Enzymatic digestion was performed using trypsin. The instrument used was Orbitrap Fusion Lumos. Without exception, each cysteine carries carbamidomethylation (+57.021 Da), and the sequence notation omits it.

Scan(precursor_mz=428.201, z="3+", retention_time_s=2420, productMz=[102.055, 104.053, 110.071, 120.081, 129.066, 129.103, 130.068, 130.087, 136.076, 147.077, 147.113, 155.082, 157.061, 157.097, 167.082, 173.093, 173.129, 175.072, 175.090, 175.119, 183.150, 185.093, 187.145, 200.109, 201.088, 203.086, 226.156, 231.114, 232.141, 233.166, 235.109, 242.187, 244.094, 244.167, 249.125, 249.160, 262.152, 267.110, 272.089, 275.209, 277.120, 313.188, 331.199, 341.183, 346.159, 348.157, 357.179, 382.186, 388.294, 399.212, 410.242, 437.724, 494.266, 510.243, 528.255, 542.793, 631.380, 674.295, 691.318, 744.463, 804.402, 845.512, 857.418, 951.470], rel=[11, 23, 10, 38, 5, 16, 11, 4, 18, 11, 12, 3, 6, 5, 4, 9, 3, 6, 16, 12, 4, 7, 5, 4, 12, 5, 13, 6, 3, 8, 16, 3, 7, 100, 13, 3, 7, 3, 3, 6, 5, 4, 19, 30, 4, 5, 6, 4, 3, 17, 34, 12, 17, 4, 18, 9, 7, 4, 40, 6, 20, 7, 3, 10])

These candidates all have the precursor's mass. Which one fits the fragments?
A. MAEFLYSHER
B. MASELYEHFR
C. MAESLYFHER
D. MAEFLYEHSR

The answer is D, MAEFLYEHSR.

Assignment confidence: 99%
Interpreted peaks: 102.055 (immonium E), 104.053 (immonium M), 110.071 (immonium H), 120.081 (immonium F), 136.076 (immonium Y), 175.090 (a2), 175.119 (y1), 200.109 (y3(2+)), 203.086 (b2), 262.152 (y2), 346.159 (y5(2+)), 348.157 (int(AEF)), 382.186 (y3-NH3), 399.212 (y3), 510.243 (y4-H2O), 528.255 (y4), 674.295 (y5-NH3), 691.318 (y5), 804.402 (y6), 951.470 (y7)